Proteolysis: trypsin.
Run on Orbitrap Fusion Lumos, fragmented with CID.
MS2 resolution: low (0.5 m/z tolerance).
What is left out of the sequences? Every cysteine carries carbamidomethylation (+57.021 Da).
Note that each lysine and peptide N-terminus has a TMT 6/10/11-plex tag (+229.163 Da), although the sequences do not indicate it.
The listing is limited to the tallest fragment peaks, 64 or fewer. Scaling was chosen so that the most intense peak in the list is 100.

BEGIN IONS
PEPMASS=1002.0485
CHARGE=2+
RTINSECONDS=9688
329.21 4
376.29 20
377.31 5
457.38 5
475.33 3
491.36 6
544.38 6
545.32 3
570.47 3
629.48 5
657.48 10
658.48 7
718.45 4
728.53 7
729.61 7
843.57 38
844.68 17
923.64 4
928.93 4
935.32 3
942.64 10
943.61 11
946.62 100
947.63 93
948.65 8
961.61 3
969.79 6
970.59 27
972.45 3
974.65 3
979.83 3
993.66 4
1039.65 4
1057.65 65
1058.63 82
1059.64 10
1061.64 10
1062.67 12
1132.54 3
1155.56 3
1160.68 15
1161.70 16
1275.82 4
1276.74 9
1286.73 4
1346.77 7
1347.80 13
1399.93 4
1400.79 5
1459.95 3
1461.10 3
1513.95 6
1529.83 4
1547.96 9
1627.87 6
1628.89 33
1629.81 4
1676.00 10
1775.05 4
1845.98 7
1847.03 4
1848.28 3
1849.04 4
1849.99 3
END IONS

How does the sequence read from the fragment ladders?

Taking the precursor at m/z 1002.0485 with its charge of 2+, we get a neutral mass of 2002.082 Da.

y ions read from the C-terminal end; the starting point is water plus a proton (19.018):
y1 376.29: +357.27 = K(+229.16)
y2 491.36: +115.07 = D
y4 718.45: +227.09 = maybe A + R, or L/I + N, or Q + V; order not shown
y6 946.62: +228.17 = maybe D + L/I, or E + V, or M + P, or N + N; order not shown
y7 1061.64: +115.02 = D
y8 1160.68: +99.04 = V
y9 1275.82: +115.14 = D
y10 1346.77: +70.95 = A
y11 1459.95: +113.18 = L/I
End of the y ladder to MH+: 543.14 = maybe Q + W, after taking off the terminal +229.16; order not shown

Here is the b series, read from the N-terminus and starting from a proton (1.007):
b1 329.21: +328.20 = V with the terminal +229.16
b 457.38: +128.17 = maybe Q, or A + G; order not shown
b 544.38: +87.00 = S
b 657.48: +113.10 = L/I
b 728.53: +71.05 = A
b 843.57: +115.04 = D
b 942.64: +99.07 = V
b 1057.65: +115.01 = D
b 1399.93: +342.28 = maybe R + W; order not shown
b 1627.87: +227.94 = maybe D + L/I, or E + V, or M + P, or N + N; order not shown
End of the b ladder to MH+ - H2O: 357.21 = K(+229.16)

From b 1399.93, y 718.45 and the neutral mass: 114.28 = N
From b 1399.93, y 491.36 and the neutral mass: 112.81 = L/I

What the steps support is V[128.17]SLADVD[228.17]NLDK; they leave the rest open. L is written for L/I.

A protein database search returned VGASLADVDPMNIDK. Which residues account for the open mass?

GA accounts for the 128.17 gap (calc. 128.059).
PM accounts for the 228.17 gap (calc. 228.093).
Calculated mass 2002.081 Da; observed 2002.082 Da.

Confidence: very high
Marked peaks: 329.21 -> b1, 376.29 -> y1, 377.31 -> y1 iso1, 457.38 -> b3, 491.36 -> y2, 544.38 -> b4, 629.48 -> a5, 657.48 -> b5, 718.45 -> y4, 728.53 -> b6, 843.57 -> b7, 844.68 -> b7 iso1, 942.64 -> b8, 946.62 -> y6, 1039.65 -> b9-H2O, 1057.65 -> b9, 1061.64 -> y7, 1160.68 -> y8, 1275.82 -> y9, 1346.77 -> y10, 1399.93 -> b12, 1459.95 -> y11, 1461.10 -> y11 iso1, 1529.83 -> y12-NH3, 1627.87 -> b14